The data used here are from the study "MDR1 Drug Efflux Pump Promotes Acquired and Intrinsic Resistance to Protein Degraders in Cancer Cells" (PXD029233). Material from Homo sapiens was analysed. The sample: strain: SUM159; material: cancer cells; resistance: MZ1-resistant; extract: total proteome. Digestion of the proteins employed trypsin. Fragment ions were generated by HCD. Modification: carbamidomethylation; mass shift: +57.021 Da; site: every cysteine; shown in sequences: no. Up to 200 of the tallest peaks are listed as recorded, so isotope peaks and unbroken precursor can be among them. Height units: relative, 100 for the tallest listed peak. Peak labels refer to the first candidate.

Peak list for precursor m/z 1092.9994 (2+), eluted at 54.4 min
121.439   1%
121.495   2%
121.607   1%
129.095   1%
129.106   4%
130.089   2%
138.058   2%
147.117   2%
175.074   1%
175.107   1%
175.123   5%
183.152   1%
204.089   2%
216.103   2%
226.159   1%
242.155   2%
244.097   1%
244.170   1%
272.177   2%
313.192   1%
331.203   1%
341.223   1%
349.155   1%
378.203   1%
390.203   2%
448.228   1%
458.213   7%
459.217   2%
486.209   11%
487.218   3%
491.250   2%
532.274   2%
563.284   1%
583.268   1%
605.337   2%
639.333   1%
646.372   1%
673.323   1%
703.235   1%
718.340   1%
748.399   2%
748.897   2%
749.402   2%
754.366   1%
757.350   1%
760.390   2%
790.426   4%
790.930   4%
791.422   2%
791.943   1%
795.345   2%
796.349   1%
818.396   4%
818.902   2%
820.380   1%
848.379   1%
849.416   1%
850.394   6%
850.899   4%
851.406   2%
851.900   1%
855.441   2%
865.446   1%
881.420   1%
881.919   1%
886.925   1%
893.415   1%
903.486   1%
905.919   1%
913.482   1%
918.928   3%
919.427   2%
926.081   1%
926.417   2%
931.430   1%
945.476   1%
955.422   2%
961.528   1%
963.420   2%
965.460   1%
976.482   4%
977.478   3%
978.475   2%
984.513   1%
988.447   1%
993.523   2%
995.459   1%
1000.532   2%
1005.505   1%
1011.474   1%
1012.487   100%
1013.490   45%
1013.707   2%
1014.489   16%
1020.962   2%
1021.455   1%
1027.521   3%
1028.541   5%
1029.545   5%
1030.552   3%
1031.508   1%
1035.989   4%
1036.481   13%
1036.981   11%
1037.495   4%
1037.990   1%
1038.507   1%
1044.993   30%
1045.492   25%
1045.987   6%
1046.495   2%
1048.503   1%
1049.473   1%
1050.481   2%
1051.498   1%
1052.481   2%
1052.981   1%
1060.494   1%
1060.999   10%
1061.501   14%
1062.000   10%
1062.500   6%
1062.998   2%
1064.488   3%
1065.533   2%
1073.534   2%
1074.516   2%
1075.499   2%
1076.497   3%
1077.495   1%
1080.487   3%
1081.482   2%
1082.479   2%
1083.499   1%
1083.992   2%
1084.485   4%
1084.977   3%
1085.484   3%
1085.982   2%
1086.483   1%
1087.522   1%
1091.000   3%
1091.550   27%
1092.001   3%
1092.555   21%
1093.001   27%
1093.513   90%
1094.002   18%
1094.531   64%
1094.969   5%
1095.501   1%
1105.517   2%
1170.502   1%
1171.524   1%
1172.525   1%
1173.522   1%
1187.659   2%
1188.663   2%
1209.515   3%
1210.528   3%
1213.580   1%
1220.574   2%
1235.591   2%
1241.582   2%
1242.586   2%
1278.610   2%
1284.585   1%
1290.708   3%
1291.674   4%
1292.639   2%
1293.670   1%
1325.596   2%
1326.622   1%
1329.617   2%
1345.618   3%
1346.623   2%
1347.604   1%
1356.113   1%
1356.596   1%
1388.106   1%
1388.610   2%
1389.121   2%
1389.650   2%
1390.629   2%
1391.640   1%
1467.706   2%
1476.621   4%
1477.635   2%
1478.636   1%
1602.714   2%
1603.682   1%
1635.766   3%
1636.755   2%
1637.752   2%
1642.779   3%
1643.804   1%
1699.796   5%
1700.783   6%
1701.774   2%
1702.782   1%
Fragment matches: 130.089 (y1-NH3) | 349.155 (b3) | 390.203 (y3) | 458.213 (a4) | 459.217 (a4 iso1) | 486.209 (b4) | 491.250 (y4) | 583.268 (b5) | 795.345 (b7) | 796.349 (b7 iso1) | 818.396 (y15-CH4SO^2+) | 818.902 (y15-CH4SO^2+ iso1) | 848.379 (b8-H2O) | 850.394 (y15^2+) | 850.899 (y15^2+ iso1) | 851.406 (y15^2+ iso2) | 886.925 (y16-CH4SO^2+) | 918.928 (y16^2+) | 919.427 (y16^2+ iso1) | 955.422 (b17^2+) | 965.460 (b9) | 976.482 (y8) | 977.478 (y8 iso1) | 978.475 (y8 iso2) | 1011.474 (y18^2+) | 1052.481 (a10) | 1060.999 (parent-CH4SO^2+) | 1061.501 (parent-CH4SO^2+ iso1) | 1062.000 (parent-CH4SO^2+ iso2) | 1062.500 (parent-CH4SO^2+ iso3) | 1080.487 (b10) | 1081.482 (b10 iso1) | 1082.479 (b10 iso2) | 1083.992 (parent-H2O^2+) | 1084.485 (parent-NH3^2+) | 1084.977 (parent-NH3^2+ iso1) | 1085.484 (parent-NH3^2+ iso2) | 1085.982 (parent-NH3^2+ iso3) | 1087.522 (y9-H2O) | 1093.001 (parent^2+) | 1105.517 (y9) | 1209.515 (b11) | 1210.528 (b11 iso1) | 1220.574 (y10) | 1390.629 (y12) | 1391.640 (y12 iso1) | 1602.714 (y14) | 1699.796 (y15)
Putative peptide: YGQHPPDAVDEPQM(+15.99)LTNEK
ID confidence: 0.99
Alternatives: nothing close
Elemental formula: C93H141N25O34S
Monoisotopic mass: 2183.9793 Da
From protein: DNA (cytosine-5)-methyltransferase 1 (DNMT1, P26358)
Neutral mass: 2183.984 Da